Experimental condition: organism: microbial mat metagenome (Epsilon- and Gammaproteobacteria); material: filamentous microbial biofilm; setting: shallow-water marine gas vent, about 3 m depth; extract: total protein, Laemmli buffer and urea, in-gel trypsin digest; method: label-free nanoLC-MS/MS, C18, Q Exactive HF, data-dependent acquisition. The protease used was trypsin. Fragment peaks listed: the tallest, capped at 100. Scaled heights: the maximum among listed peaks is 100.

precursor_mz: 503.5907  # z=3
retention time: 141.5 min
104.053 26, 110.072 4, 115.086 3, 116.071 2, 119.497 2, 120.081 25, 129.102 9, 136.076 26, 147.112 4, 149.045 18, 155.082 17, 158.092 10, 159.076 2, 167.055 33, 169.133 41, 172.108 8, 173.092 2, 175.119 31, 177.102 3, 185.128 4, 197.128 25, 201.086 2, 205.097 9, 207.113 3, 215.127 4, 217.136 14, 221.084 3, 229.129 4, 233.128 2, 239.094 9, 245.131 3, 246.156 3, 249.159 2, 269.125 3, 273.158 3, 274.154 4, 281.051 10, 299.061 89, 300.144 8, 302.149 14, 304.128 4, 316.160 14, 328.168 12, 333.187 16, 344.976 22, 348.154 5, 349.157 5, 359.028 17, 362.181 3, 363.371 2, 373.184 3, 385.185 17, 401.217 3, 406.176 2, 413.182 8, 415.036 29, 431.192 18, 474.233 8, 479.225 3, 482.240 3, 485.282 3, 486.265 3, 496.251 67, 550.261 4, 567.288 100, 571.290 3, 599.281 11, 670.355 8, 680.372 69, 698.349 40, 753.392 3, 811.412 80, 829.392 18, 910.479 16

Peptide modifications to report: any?
No.

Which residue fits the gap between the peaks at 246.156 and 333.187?
Observed 87.031, residue mass 87.032, matched to serine (S).

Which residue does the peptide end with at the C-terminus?
R = arginine.

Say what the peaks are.
y1 (175.119), y2 (246.156), y3 (333.187), y4 (496.251), y5 (567.288), y6 (680.372), y7 (811.412), y8 (910.479), b2 (155.082), b3 (302.149), b4 (431.192), b6 (599.281), b7 (698.349), b8 (829.392), y1-NH3 (158.092), y2-NH3 (229.129), y3-NH3 (316.160), y4-NH3 (479.225), y5-NH3 (550.261), b4-H2O (413.182), a3 (274.154), a6 (571.290), a7 (670.355), internal SA (159.076), internal PV-CO (169.133), internal EA-CO (173.092), internal GF-CO (177.102), internal LA (185.128), internal PV (197.128), internal EA (201.086), internal GF (205.097), internal ML-CO (217.136), internal ML (245.131), internal PVM (328.168), internal FEA (348.154), immonium M (104.053), immonium F (120.081), immonium Y (136.076)

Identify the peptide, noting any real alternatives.
#1 PGFEAPVMLAYSAR (confidence 0.99)

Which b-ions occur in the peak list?
b2, b3, b4, b6, b7 and b8.

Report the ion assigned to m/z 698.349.
Identity of m/z 698.349: b7 - the first 7 residues (PGFEAPV), charge 1+.